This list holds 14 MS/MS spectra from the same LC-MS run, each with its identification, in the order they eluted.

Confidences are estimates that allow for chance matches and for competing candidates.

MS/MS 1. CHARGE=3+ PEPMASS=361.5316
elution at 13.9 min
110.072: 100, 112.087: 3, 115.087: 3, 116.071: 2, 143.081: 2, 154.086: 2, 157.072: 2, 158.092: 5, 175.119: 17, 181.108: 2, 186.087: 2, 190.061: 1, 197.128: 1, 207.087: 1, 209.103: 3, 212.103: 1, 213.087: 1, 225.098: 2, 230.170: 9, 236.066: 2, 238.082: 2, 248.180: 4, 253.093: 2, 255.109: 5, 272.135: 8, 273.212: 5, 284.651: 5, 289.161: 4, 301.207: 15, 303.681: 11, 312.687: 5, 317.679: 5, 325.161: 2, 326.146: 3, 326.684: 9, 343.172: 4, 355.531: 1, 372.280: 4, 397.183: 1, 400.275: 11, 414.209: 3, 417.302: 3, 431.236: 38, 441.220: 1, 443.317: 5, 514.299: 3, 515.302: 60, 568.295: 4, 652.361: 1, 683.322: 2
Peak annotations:
175.119 → y1 +R
289.161 → y2 +N
431.236 → y4 +AA
568.295 → y5 +H
284.651 → y5++
683.322 → y6 +D
301.207 → b1 +[TMT6plex]-A
400.275 → b2 +V
515.302 → b3 +D
652.361 → b4 +H
326.684 → b4++
158.092 → y1-NH3
272.135 → y2-NH3
343.172 → y3-NH3
414.209 → y4-NH3
317.679 → b4-H2O++
273.212 → a1
372.280 → a2
355.531 → precursor-H2O+++
115.087 → internal-AA-CO
143.081 → internal-AA
181.108 → internal-HA-CO
186.087 → internal-AN
209.103 → internal-HA
225.098 → internal-DH-CO
253.093 → internal-DH
110.072 → imm H
112.087 → imm R-NH3
230.170 → cleaved tag
Top hit: [TMT6plex]-AVDHAANR
Confidence in the match: 99%
Not ruled out: none

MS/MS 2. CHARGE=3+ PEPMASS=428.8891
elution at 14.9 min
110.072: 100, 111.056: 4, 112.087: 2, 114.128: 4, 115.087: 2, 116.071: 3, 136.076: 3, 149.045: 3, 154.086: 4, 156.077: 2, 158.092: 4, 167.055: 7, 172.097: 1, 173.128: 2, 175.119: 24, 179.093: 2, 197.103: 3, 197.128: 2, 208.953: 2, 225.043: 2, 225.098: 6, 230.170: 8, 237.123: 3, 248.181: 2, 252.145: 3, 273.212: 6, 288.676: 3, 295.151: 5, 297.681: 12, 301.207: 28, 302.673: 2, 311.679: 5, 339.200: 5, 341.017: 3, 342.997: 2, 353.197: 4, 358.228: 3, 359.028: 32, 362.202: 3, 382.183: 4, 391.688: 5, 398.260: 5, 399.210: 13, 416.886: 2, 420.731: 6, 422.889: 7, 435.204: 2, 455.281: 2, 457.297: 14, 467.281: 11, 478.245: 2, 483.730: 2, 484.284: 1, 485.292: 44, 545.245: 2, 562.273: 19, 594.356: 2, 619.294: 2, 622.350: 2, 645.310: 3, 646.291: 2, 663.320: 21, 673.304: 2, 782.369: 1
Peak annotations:
175.119 → y1 +R
399.210 → y3 +SH
562.273 → y4 +Y
663.320 → y5 +T
301.207 → b1 +[TMT6plex]-A
398.260 → b2 +P
485.292 → b3 +S
622.350 → b4 +H
311.679 → b4++
362.202 → b5++ +T
158.092 → y1-NH3
295.151 → y2-NH3
382.183 → y3-NH3
545.245 → y4-NH3
645.310 → y5-H2O
646.291 → y5-NH3
782.369 → y6-H2O
391.688 → y6-H2O++
435.204 → y7-H2O++
483.730 → y8-H2O++
467.281 → b3-H2O
302.673 → b4-H2O++
353.197 → b5-H2O++
478.245 → b7-H2O++
273.212 → a1
457.297 → a3
594.356 → a4
422.889 → precursor-H2O+++
197.103 → internal-SH-CO
225.098 → internal-SH
110.072 → imm H
112.087 → imm R-NH3
136.076 → imm Y
230.170 → cleaved tag
Top hit: [TMT6plex]-APSHTYSHR
Confidence in the match: 99%
Not ruled out: none

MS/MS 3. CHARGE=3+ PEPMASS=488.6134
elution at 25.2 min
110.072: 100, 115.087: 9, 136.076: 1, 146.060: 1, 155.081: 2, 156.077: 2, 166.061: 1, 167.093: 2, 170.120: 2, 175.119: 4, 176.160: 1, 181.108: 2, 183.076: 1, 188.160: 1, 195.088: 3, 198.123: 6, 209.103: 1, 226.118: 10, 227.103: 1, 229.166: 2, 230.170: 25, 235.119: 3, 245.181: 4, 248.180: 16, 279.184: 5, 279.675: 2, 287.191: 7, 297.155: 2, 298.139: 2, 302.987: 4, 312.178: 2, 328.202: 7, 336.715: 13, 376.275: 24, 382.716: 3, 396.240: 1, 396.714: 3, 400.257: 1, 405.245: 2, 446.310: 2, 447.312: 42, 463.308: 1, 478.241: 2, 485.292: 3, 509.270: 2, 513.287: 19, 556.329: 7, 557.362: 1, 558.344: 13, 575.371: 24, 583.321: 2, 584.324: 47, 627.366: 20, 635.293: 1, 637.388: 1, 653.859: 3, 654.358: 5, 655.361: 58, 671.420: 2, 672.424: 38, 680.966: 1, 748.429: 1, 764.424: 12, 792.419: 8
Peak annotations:
376.275 → y1 +K[TMT6plex]
447.312 → y2 +A
575.371 → y3 +Q
672.424 → y4 +P
336.715 → y4++
405.245 → y5++ +H
287.191 → b1 +[TMT6plex]-G
513.287 → b3 +PE
584.324 → b4 +A
655.361 → b5 +A
792.419 → b6 +H
396.714 → b6++
509.270 → b8++ +PQ
557.362 → y3-H2O
558.344 → y3-NH3
279.675 → y3-NH3++
328.202 → y4-NH3++
485.292 → a3
556.329 → a4
627.366 → a5
764.424 → a6
181.108 → internal-AH-CO
198.123 → internal-PQ-CO
209.103 → internal-AH
226.118 → internal-PQ
227.103 → internal-PE
235.119 → internal-HP
297.155 → internal-PQA
298.139 → internal-PEA
110.072 → imm H
230.170 → cleaved tag
Top hit: [TMT6plex]-GPEAAHPQAK[TMT6plex]
Confidence in the match: 99%
Not ruled out: none

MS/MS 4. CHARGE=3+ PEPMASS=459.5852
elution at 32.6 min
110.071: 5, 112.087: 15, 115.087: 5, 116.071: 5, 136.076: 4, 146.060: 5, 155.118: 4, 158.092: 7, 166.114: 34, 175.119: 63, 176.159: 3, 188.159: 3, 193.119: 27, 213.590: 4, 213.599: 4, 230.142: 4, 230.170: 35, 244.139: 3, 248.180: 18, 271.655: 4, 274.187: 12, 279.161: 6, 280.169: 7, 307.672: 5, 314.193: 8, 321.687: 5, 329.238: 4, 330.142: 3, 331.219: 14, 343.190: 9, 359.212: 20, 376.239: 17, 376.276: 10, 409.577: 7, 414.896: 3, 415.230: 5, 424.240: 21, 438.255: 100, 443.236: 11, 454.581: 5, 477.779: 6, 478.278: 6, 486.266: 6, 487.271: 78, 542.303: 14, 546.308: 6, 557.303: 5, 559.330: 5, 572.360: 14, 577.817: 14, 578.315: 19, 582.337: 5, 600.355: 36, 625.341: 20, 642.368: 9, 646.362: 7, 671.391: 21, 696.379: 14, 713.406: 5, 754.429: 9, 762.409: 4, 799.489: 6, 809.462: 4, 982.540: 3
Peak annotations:
175.119 → y1 +R
331.219 → y2 +R
166.114 → y2++
559.330 → y4 +VE
280.169 → y4++
359.212 → b1 +[TMT6plex]-E
487.271 → b2 +Q
600.355 → b3 +L
671.391 → b4 +A
158.092 → y1-NH3
314.193 → y2-NH3
443.236 → y3-NH3
542.303 → y4-NH3
271.655 → y4-NH3++
642.368 → y5-CH4SO
713.406 → y6-CH4SO
754.429 → b5-CH4SO
982.540 → b7-CH4SO
572.360 → a3
438.255 → precursor-CH4SO+++
112.087 → imm R-NH3
230.170 → cleaved tag
Top hit: [TMT6plex]-EQLAM[Oxidation]VERR
Confidence in the match: 99%
Not ruled out: none

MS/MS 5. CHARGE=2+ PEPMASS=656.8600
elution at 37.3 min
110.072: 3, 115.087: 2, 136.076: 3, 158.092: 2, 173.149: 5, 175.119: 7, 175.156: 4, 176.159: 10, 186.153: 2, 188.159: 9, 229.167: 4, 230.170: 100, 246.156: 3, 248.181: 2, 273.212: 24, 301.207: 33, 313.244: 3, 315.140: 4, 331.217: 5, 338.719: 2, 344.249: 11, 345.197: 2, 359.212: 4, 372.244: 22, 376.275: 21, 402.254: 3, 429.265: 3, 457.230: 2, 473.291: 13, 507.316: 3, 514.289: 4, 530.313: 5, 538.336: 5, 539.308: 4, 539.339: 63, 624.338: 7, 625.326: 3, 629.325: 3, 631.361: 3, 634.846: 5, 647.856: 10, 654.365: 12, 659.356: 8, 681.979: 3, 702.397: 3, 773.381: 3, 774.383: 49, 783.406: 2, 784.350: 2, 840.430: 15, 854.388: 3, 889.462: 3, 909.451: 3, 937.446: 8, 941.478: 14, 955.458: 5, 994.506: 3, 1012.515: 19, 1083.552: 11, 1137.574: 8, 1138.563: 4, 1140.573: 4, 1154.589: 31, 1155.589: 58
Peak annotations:
376.275 → y1 +K[TMT6plex]
539.339 → y2 +Y
654.365 → y3 +D
783.406 → y4 +E
840.430 → y5 +G
941.478 → y6 +T
1012.515 → y7 +A
301.207 → b1 +[TMT6plex]-A
372.244 → b2 +A
473.291 → b3 +T
530.313 → b4 +G
659.356 → b5 +E
774.383 → b6 +D
937.446 → b7 +Y
994.506 → y7-H2O
273.212 → a1
344.249 → a2
631.361 → a5
909.451 → a7
647.856 → precursor-H2O++
136.076 → imm Y
230.170 → cleaved tag
Top hit: [TMT6plex]-AATGEDYK[TMT6plex]
Confidence in the match: 99%
Not ruled out: none

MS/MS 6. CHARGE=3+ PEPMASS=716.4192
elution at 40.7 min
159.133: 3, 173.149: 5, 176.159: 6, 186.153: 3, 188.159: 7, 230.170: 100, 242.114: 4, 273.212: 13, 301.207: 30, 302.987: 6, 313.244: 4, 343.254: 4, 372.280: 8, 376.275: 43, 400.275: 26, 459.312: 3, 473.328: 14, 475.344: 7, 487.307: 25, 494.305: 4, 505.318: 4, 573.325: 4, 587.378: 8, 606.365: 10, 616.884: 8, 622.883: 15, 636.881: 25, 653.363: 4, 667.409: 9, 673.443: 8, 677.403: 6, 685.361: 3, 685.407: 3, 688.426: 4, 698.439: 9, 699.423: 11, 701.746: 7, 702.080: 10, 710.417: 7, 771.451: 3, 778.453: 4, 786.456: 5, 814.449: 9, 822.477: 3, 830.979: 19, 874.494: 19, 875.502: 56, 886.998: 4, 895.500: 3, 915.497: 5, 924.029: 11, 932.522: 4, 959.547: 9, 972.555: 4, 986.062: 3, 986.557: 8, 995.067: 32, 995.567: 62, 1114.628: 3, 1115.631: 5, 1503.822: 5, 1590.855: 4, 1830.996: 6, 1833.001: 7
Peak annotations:
376.275 → y1 +K[TMT6plex]
505.318 → y2 +E
606.365 → y3 +T
677.403 → y4 +A
778.453 → y5 +T
875.502 → y6 +P
616.884 → y7++ +K[TMT6plex]
667.409 → y8++ +T
830.979 → y11++ +PTE
874.494 → y12++ +S
924.029 → y13++ +V
301.207 → b1 +[TMT6plex]-A
400.275 → b2 +V
487.307 → b3 +S
685.407 → b5 +PT
814.449 → b6 +E
915.497 → b7 +T
636.881 → b8++ +K[TMT6plex]
771.451 → b11++ +PTA
273.212 → a1
372.280 → a2
459.312 → a3
786.456 → a6
710.417 → precursor-H2O+++
230.170 → cleaved tag
Top hit: [TMT6plex]-AVSPTETK[TMT6plex]PTATEK[TMT6plex]
Confidence in the match: 99%
Not ruled out: none

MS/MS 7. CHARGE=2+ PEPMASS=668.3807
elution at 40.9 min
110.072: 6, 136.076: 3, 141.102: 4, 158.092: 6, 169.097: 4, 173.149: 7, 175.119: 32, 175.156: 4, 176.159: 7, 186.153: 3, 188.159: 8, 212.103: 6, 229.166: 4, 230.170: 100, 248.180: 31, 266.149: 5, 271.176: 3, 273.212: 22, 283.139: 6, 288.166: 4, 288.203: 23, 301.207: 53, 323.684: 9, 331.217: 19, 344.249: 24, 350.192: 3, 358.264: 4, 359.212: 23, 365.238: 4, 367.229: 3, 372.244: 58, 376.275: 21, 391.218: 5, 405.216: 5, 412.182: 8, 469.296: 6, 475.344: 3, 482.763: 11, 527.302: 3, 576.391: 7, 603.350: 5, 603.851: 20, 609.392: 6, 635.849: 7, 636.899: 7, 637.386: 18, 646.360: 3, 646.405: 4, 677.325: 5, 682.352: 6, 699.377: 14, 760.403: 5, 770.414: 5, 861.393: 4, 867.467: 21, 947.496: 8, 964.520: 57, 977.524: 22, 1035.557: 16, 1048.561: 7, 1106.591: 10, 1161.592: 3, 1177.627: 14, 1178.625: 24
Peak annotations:
175.119 → y1 +R
288.203 → y2 +L
699.377 → y7
350.192 → y7++
770.414 → y8 +A
867.467 → y9 +P
964.520 → y10 +P
482.763 → y10++
1035.557 → y11 +A
301.207 → b1 +[TMT6plex]-A
372.244 → b2 +A
469.296 → b3 +P
637.386 → b5 +PA
1048.561 → b10
158.092 → y1-NH3
271.176 → y2-NH3
682.352 → y7-NH3
947.496 → y10-NH3
273.212 → a1
344.249 → a2
609.392 → a5
141.102 → internal-AP-CO
169.097 → internal-AP
212.103 → internal-PGG
266.149 → internal-APP
283.139 → internal-APGG
412.182 → internal-PGGAE
230.170 → cleaved tag
Top hit: [TMT6plex]-AAPPAPGGAELR
Confidence in the match: 99%
Not ruled out: none

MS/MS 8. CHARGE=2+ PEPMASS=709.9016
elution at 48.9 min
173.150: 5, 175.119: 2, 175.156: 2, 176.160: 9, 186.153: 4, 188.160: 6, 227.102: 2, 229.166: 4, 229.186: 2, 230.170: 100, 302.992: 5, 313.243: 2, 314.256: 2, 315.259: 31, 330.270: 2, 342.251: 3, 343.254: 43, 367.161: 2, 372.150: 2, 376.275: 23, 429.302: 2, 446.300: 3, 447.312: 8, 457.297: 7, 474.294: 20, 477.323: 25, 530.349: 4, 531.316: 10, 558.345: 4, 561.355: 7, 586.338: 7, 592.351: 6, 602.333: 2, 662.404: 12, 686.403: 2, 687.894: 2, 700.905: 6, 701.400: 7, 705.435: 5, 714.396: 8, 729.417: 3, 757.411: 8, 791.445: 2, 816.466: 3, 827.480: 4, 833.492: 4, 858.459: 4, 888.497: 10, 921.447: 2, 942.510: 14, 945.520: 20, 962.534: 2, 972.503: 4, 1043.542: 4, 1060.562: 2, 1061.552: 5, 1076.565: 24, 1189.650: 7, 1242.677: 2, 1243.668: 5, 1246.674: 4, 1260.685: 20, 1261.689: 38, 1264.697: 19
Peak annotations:
376.275 → y1 +K[TMT6plex]
447.312 → y2 +A
561.355 → y3 +N
662.404 → y4 +T
791.445 → y5 +E
888.497 → y6 +P
945.520 → y7 +G
1076.565 → y8 +M
343.254 → b1 +[TMT6plex]-L
474.294 → b2 +M
531.316 → b3 +G
757.411 → b5 +PE
858.459 → b6 +T
972.503 → b7 +N
1043.542 → b8 +A
429.302 → y2-H2O
315.259 → a1
446.300 → a2
729.417 → a5
700.905 → precursor-H2O++
701.400 → precursor-NH3++
227.102 → internal-PE
230.170 → cleaved tag
Top hit: [TMT6plex]-LMGPETNAK[TMT6plex]
Confidence in the match: 99%
Not ruled out: none

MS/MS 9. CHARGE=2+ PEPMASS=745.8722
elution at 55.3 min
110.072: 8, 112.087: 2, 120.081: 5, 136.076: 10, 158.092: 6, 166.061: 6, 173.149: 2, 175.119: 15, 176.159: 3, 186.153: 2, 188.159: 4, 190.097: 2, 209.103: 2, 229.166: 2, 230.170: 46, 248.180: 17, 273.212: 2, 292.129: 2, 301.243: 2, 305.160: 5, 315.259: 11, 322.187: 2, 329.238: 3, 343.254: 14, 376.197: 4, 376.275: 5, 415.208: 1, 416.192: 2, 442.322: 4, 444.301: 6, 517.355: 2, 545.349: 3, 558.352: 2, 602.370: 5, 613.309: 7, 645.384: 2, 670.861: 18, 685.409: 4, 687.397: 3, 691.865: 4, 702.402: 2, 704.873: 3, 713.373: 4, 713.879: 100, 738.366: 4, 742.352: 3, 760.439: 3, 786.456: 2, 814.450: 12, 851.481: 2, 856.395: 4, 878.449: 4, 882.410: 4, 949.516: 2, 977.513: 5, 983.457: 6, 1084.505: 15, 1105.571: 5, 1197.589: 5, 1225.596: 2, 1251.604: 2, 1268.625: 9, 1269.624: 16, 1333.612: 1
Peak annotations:
175.119 → y1 +R
322.187 → y2 +F
613.309 → y4 +YQ
742.352 → y5 +E
343.254 → b1 +[TMT6plex]-L
444.301 → b2 +T
545.349 → b3 +T
602.370 → b4 +G
878.449 → b6 +M[Oxidation]E
158.092 → y1-NH3
305.160 → y2-NH3
882.410 → y7-CH4SO
983.457 → y8-CH4SO
1084.505 → y9-CH4SO
685.409 → b5-CH4SO
814.450 → b6-CH4SO
977.513 → b7-CH4SO
1105.571 → b8-CH4SO
315.259 → a1
517.355 → a3
713.879 → precursor-CH4SO++
112.087 → imm R-NH3
120.081 → imm F
136.076 → imm Y
230.170 → cleaved tag
Top hit: [TMT6plex]-LTTGM[Oxidation]EYQFR
Confidence in the match: 99%
Not ruled out: none

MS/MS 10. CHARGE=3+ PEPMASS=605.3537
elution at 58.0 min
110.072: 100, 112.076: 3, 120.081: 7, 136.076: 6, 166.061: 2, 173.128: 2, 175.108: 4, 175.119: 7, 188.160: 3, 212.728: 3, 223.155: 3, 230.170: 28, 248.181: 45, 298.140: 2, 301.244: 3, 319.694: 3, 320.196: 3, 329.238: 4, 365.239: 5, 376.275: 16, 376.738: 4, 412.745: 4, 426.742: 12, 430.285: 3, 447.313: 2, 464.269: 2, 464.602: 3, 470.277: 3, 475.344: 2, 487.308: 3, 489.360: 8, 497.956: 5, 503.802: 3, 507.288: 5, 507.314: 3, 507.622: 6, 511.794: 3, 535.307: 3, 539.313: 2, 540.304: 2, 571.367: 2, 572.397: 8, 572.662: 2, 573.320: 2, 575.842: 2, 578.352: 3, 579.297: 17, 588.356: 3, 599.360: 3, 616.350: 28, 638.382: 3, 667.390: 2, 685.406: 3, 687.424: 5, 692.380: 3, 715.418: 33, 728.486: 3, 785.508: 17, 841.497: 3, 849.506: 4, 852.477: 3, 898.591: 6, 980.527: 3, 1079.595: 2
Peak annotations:
376.275 → y1 +K[TMT6plex]
489.360 → y2 +L
849.506 → y6
329.238 → b1 +[TMT6plex]-V
430.285 → b2 +T
487.308 → b3 +G
616.350 → b4 +E
715.418 → b5 +V
852.477 → b6 +H
426.742 → b6++
511.794 → b8++ +IG
1079.595 → b9 +G
540.304 → b9++
572.397 → y3-CH4SO
728.486 → y5-CH4SO
785.508 → y6-CH4SO
898.591 → y7-CH4SO
301.244 → a1
588.356 → a4
687.424 → a5
599.360 → precursor-H2O+++
110.072 → imm H
230.170 → cleaved tag
Top hit: [TMT6plex]-VTGEVHIGGVM[Oxidation]LK[TMT6plex]
Confidence in the match: 99%
Not ruled out: none

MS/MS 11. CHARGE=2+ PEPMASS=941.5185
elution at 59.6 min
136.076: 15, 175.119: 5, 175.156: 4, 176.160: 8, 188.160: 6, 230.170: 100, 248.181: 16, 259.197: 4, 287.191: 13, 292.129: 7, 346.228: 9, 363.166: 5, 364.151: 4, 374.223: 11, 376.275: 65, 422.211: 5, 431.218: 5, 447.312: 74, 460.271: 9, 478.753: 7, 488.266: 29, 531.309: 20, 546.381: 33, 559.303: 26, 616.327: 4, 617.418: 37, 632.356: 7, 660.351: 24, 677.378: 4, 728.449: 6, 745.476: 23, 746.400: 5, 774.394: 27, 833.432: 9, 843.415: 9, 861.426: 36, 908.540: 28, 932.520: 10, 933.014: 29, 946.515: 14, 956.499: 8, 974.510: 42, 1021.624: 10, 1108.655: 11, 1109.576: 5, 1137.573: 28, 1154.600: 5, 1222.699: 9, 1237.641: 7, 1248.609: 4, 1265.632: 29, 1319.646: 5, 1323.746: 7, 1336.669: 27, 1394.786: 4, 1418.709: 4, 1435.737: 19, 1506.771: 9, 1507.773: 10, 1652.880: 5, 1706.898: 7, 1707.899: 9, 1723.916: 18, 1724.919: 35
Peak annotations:
376.275 → y1 +K[TMT6plex]
447.312 → y2 +A
546.381 → y3 +V
617.418 → y4 +A
745.476 → y5 +Q
908.540 → y6 +Y
1021.624 → y7 +L
1108.655 → y8 +S
1222.699 → y9 +N
1323.746 → y10 +T
1394.786 → y11 +A
287.191 → b1 +[TMT6plex]-G
374.223 → b2 +S
488.266 → b3 +N
559.303 → b4 +A
660.351 → b5 +T
774.394 → b6 +N
861.426 → b7 +S
974.510 → b8 +L
1137.573 → b9 +Y
1265.632 → b10 +Q
1336.669 → b11 +A
1435.737 → b12 +V
1506.771 → b13 +A
728.449 → y5-NH3
746.400 → y12-NH3++
843.415 → b7-H2O
956.499 → b8-H2O
1248.609 → b10-NH3
1319.646 → b11-NH3
1418.709 → b12-NH3
259.197 → a1
346.228 → a2
460.271 → a3
531.309 → a4
632.356 → a5
833.432 → a7
946.515 → a8
1109.576 → a9
1237.641 → a10
932.520 → precursor-H2O++
933.014 → precursor-NH3++
292.129 → internal-YQ
363.166 → internal-YQA
136.076 → imm Y
230.170 → cleaved tag
1507.773 → b13 isotope
Top hit: [TMT6plex]-GSNATNSLYQAVAK[TMT6plex]
Confidence in the match: 99%
Not ruled out: none

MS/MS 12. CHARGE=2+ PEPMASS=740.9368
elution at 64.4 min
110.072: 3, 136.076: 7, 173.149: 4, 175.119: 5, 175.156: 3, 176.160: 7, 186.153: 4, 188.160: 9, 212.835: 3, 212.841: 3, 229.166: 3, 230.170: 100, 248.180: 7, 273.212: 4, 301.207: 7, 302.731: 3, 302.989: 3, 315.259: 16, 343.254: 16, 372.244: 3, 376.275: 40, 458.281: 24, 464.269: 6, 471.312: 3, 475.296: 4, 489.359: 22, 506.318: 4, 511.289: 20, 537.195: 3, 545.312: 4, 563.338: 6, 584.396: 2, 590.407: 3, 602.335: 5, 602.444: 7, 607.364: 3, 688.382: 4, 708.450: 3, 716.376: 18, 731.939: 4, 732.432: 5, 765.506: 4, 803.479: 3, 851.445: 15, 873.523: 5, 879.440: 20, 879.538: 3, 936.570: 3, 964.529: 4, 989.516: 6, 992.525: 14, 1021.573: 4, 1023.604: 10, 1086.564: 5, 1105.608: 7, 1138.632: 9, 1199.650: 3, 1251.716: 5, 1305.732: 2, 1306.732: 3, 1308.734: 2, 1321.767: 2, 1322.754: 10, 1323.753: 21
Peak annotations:
376.275 → y1 +K[TMT6plex]
489.359 → y2 +L
602.444 → y3 +I
765.506 → y4 +Y
936.570 → y6 +GN
1023.604 → y7 +S
1138.632 → y8 +D
343.254 → b1 +[TMT6plex]-I
458.281 → b2 +D
545.312 → b3 +S
602.335 → b4 +G
716.376 → b5 +N
879.440 → b6 +Y
992.525 → b7 +I
1105.608 → b8 +L
315.259 → a1
688.382 → a5
851.445 → a6
964.529 → a7
731.939 → precursor-H2O++
732.432 → precursor-NH3++
136.076 → imm Y
230.170 → cleaved tag
Top hit: [TMT6plex]-IDSGNYILK[TMT6plex]
Confidence in the match: 99%
Not ruled out: none

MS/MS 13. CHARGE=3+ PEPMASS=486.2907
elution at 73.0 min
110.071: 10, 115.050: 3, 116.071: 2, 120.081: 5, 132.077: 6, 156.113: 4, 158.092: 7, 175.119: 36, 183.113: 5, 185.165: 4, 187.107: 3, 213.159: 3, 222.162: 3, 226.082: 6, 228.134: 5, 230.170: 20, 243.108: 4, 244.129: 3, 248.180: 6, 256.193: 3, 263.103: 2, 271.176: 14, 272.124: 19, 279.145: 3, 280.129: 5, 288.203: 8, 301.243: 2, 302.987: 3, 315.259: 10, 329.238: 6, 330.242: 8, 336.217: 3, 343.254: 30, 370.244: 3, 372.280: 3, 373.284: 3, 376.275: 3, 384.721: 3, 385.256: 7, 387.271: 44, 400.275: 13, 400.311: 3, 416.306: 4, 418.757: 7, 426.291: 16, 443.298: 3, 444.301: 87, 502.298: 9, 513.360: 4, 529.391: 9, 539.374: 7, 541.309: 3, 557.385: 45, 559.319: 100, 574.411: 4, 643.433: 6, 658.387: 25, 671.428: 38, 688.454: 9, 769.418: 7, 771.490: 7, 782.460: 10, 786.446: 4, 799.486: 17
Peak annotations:
175.119 → y1 +R
288.203 → y2 +L
387.271 → y3 +V
502.298 → y4 +D
559.319 → y5 +G
658.387 → y6 +V
786.446 → y7 +Q
343.254 → b1 +[TMT6plex]-I
444.301 → b2 +T
557.385 → b3 +L
671.428 → b4 +N
799.486 → b5 +Q
158.092 → y1-NH3
271.176 → y2-NH3
370.244 → y3-NH3
541.309 → y5-H2O
769.418 → y7-NH3
384.721 → y7-H2O++
426.291 → b2-H2O
539.374 → b3-H2O
782.460 → b5-NH3
315.259 → a1
416.306 → a2
529.391 → a3
643.433 → a4
771.490 → a5
185.165 → internal-VL-CO
213.159 → internal-VL
228.134 → internal-LN
243.108 → internal-NQ
272.124 → internal-VGD
230.170 → cleaved tag
Top hit: [TMT6plex]-ITLNQVGDVLR
Confidence in the match: 99%
Not ruled out: none

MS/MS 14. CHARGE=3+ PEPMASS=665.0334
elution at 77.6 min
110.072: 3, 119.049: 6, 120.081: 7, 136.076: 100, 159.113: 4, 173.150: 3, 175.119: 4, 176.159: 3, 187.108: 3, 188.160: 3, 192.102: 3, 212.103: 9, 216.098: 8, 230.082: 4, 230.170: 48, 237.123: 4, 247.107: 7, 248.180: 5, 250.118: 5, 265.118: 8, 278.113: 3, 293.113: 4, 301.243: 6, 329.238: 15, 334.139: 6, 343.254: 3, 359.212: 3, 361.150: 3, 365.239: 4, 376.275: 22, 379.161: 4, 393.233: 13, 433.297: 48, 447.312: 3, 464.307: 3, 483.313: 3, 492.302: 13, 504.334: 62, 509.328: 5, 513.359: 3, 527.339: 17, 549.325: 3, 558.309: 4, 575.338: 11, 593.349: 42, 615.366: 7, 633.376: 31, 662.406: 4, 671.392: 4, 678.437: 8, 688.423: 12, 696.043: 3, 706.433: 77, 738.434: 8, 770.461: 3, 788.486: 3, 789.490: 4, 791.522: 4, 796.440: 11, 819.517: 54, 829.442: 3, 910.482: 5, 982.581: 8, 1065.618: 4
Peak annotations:
376.275 → y1 +K[TMT6plex]
433.297 → y2 +G
504.334 → y3 +A
633.376 → y4 +E
796.440 → y5 +Y
910.482 → y6 +N
393.233 → b1 +[TMT6plex]-Y
492.302 → b2 +V
593.349 → b3 +T
706.433 → b4 +L
819.517 → b5 +I
982.581 → b6 +Y
615.366 → y4-H2O
575.338 → b3-H2O
688.423 → b4-H2O
1065.618 → b7-H2O
365.239 → a1
464.307 → a2
678.437 → a4
791.522 → a5
216.098 → internal-TN
237.123 → internal-YT-CO
247.107 → internal-YT-H2O
250.118 → internal-NY-CO
265.118 → internal-YT
278.113 → internal-NY
293.113 → internal-YE
361.150 → internal-YTN-H2O
379.161 → internal-YTN
136.076 → imm Y
230.170 → cleaved tag
Top hit: [TMT6plex]-YVTLIYTNYEAGK[TMT6plex]
Confidence in the match: 99%
Not ruled out: none

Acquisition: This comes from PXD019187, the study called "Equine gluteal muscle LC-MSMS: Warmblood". Sample species: Equus caballus. The sample: strain: Warmblood; material: gluteus medius muscle; mixed groups: myofibrillar myopathy and control horses in one TMT10 set; extract: RIPA buffer protein extract, tryptic peptides. The digesting enzyme was trypsin. Which instrument? Q Exactive HF.